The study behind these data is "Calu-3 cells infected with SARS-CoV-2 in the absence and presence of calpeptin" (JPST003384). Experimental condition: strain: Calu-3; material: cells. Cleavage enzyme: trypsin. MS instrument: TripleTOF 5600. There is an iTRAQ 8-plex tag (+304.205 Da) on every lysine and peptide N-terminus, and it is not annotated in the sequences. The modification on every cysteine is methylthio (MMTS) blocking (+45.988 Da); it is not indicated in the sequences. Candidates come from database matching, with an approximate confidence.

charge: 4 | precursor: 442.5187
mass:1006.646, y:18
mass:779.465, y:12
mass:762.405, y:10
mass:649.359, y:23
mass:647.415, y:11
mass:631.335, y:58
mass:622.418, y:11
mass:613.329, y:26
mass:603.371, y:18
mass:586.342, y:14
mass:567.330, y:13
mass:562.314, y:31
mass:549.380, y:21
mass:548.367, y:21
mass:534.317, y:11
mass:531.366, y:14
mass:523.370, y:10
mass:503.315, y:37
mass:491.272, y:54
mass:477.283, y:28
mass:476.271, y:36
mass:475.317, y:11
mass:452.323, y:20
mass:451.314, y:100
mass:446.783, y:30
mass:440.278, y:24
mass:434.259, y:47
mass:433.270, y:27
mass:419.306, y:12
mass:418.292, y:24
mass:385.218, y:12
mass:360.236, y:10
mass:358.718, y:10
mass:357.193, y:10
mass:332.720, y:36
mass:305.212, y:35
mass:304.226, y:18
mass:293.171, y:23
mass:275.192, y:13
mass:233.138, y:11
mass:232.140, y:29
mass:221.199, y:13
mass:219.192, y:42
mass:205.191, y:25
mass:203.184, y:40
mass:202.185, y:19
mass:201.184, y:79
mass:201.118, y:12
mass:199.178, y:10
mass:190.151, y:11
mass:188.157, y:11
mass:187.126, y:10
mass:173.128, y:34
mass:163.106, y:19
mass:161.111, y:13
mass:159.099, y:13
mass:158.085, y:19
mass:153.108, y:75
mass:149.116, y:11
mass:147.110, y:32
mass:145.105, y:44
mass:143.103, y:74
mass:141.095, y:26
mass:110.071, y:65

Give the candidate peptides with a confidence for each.
EGASILLDGRK 99%

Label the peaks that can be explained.
ion	m/z
y1	451.314
b4-H2O	631.335
b2	491.272
b1	434.259
y6^2+	503.315
y3^2+	332.720
whole tag	305.212
b3	562.314
y5^2+	446.783
y8^2+	603.371
y4	779.465
a3	534.317
y3-NH3	647.415

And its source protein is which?
Methylmalonate-semialdehyde/malonate-semialdehyde dehydrogenase [acylating], mitochondrial (ALDH6A1, Q02252), residues 377 to 387.

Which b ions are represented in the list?
b1, b2 and b3.

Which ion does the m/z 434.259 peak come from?
The peak at m/z 434.259 comes from b1, that is, the first residue (E), charge 1+.

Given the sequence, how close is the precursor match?
That is an error of -3.1 ppm, since the calculated m/z is 442.5201.